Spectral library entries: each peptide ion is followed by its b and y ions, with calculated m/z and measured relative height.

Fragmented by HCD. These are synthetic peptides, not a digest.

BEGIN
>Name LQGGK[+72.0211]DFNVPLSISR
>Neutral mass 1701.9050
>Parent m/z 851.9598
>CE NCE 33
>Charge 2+
175.119|8 "y1",
242.150|15 "b2",
262.151|12 "y2",
299.171|4 "b3",
356.193|2 "b4",
375.235|5 "y3",
462.267|10 "y4",
556.309|2 "b5",
575.351|4 "y5",
671.336|3 "b6",
672.404|100 "y6",
771.472|15 "y7",
795.418|1 "y14^2+",
818.404|1 "b7",
885.515|24 "y8",
932.447|2 "b8",
1031.516|3 "b9",
1032.584|28 "y9",
1147.611|36 "y10",
1347.727|6 "y11",
1404.748|10 "y12",
1461.770|56 "y13",
1589.828|1 "y14"
END

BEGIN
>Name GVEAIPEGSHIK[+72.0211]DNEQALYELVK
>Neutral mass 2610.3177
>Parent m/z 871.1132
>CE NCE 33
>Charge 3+
147.113|19 "y1",
157.097|80 "b2",
246.181|18 "y2",
286.140|80 "b3",
357.177|100 "b4",
359.265|22 "y3",
470.261|12 "b5",
488.308|20 "y4",
651.371|19 "y5",
764.455|9 "y6",
835.492|9 "y7",
840.410|2 "b9",
886.465|11 "y14^2+",
958.492|9 "y16^2+",
963.551|6 "y8",
1023.013|3 "y17^2+",
1062.516|7 "b19^2+",
1071.539|95 "y18^2+",
1092.594|2 "y9",
1128.081|7 "y19^2+",
1163.600|3 "y20^2+",
1206.636|10 "y10",
1321.663|15 "y11",
1521.780|24 "y12",
1634.864|11 "y13"
END

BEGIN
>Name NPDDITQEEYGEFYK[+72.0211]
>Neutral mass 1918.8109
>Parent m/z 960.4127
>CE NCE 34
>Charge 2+
212.103|41 "b2",
327.130|11 "b3",
442.157|100 "b4",
555.241|20 "b5",
656.289|9 "b6",
715.330|2 "y5",
784.347|3 "b7",
878.393|2 "y6",
903.391|3 "y14^2+",
1136.478|48 "y8",
1264.537|23 "y9",
1365.584|86 "y10",
1478.669|14 "y11",
1593.696|15 "y12",
1708.722|7 "y13"
END

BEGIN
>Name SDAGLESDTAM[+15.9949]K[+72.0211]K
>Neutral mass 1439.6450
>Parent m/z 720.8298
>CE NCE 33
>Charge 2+
147.113|10 "y1",
203.066|49 "b2",
274.103|20 "b3",
331.125|54 "b4",
347.229|30 "y2",
444.209|19 "b5",
494.264|23 "y3",
499.229|1 "y8^2+",
555.771|1 "y9^2+",
565.301|19 "y4",
573.251|7 "b6",
584.282|1 "y10^2+",
660.284|1 "b7",
666.349|32 "y5",
775.310|1 "b8",
781.376|24 "y6",
868.408|94 "y7",
997.451|100 "y8",
1110.535|15 "y9",
1167.556|28 "y10",
1238.593|4 "y11"
END

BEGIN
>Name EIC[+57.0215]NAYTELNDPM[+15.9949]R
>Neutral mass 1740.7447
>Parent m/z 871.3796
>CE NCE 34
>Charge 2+
175.119|30 "y1",
243.134|11 "b2",
419.207|100 "y3",
534.234|8 "y4",
648.277|16 "y5",
761.361|20 "y6",
890.404|13 "y7",
991.451|46 "y8",
1154.515|34 "y9",
1225.552|13 "y10",
1339.595|13 "y11"
END

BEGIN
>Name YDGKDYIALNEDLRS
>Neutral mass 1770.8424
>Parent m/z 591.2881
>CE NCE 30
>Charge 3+
106.050|3 "y1",
262.151|9 "y2",
279.098|16 "b2",
367.177|5 "y6^2+",
371.656|2 "b6^2+",
375.235|55 "y3",
423.719|5 "y7^2+",
428.198|4 "b7^2+",
463.716|5 "b8^2+",
464.214|8 "b4",
490.262|30 "y4",
579.241|8 "b5",
619.305|36 "y5",
641.801|1 "b11^2+",
733.348|100 "y6",
742.304|24 "b6",
747.383|4 "y13^2+",
804.897|3 "y14^2+",
846.432|28 "y7",
855.388|22 "b7",
917.469|21 "y8",
926.425|44 "b8",
1030.553|2 "y9",
1039.510|4 "b9"
END

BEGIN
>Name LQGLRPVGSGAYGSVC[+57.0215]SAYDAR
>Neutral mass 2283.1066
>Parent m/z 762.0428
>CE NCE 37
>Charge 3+
175.119|26 "y1",
242.150|15 "b2",
246.156|100 "y2",
298.145|4 "y5^2+",
299.171|6 "b3",
361.183|10 "y3",
421.677|3 "y7^2+",
483.280|6 "b10^2+",
518.799|7 "b11^2+",
524.246|11 "y4",
568.357|11 "b5",
595.283|18 "y5",
672.357|2 "b14^2+",
682.315|40 "y6",
764.478|4 "b7",
842.346|74 "y7",
908.531|3 "b9",
941.415|16 "y8",
965.553|18 "b10",
1021.989|9 "y20^2+",
1028.447|15 "y9",
1036.590|42 "b11",
1085.468|30 "y10",
1199.653|6 "b12",
1248.531|7 "y11",
1256.675|5 "b13",
1343.707|3 "b14"
END